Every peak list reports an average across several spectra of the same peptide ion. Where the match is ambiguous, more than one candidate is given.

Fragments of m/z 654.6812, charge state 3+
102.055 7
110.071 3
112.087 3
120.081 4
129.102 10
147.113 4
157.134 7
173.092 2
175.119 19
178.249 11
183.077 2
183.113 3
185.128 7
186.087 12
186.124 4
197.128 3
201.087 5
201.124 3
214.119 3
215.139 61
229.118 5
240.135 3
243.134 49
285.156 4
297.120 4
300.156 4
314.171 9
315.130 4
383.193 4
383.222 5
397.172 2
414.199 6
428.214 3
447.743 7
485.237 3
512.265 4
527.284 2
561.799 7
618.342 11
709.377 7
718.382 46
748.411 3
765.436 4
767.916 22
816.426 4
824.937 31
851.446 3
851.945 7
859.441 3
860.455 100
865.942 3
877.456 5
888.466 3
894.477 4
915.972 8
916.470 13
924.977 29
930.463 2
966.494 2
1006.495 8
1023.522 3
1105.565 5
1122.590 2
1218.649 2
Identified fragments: y1 +R (175.119), y6 (765.436), y6^2+ (383.222), y7 +E (894.477), y7^2+ (447.743), y8 +E (1023.522), y8^2+ (512.265), y9 +V (1122.590), y9^2+ (561.799), y10^2+ +L (618.342), y12^2+ +EA (718.382), y13^2+ +V (767.916), y14^2+ +N (824.937), y15^2+ +A (860.455), y16^2+ +E (924.977), b2 +LE (243.134), b3 +A (314.171), b4 +N (428.214), b5 +V (527.284), y6-NH3 (748.411), y7-NH3 (877.456), y8-NH3 (1006.495), y9-NH3 (1105.565), y10-NH3 (1218.649), y14-NH3^2+ (816.426), y15-H2O^2+ (851.446), y15-NH3^2+ (851.945), y16-H2O^2+ (915.972), y16-NH3^2+ (916.470), a2 (215.139), int. AL-CO (157.134), int. EA-CO (173.092), int. EA-H2O (183.077), int. AL (185.128), int. AN (186.087), int. NV-CO (186.124), int. EA (201.087), int. VE-CO (201.124), int. NV (214.119), int. VE (229.118), int. ANV (285.156), int. EAN-H2O (297.120), int. VEA (300.156), int. EAN (315.130), int. EANV (414.199), Imm-E (102.055), Imm-R-NH3 (112.087), Imm-F (120.081)
Call: LEANVEALVEESSFLRR (99%)
Modified residues: none
Molecular formula: C85H140N24O29
Theoretical neutral mass: 1961.0218 Da
Matched intensity: 89%
Bond coverage: 11 of 16
Source protein: Keratin, type II cuticular Hb5 (KRT85, P78386)
Protein positions: 242-258

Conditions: The sample was prepared from Homo sapiens. The fragments were produced by HCD.